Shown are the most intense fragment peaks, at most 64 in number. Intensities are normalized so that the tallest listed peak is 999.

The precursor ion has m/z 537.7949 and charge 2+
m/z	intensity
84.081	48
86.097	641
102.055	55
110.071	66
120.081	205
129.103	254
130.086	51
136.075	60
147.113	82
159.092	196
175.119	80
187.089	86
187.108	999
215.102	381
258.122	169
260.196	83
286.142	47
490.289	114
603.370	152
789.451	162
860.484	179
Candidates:
1. DVAWLTELK, probability 99%
Precursor mass error: -0.4 ppm; Cleavages seen: 6 of 8; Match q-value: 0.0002; Measured neutral mass: 1073.575 Da; Residues the ladder does not order: D1-V2, T6-E7
Marked peaks:
187.108,a2
86.097,imm(L/I)
215.102,b2
129.103,y1-H2O
159.092,imm(W)
860.484,y7
258.122,AW internal
789.451,y6
603.370,y5
490.289,y4
260.196,y2
147.113,y1
102.055,imm(E)
130.086,y1-NH3
84.081,imm(K-NH3)
286.142,b3

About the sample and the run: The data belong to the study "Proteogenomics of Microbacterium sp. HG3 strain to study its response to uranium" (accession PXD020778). Species sampled: Microbacterium sp. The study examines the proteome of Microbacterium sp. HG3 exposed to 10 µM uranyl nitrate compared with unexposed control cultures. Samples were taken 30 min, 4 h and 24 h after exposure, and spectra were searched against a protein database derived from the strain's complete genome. The sample: strain: HG3. The proteins underwent trypsin digestion. Note that the instrument was Q Exactive HF.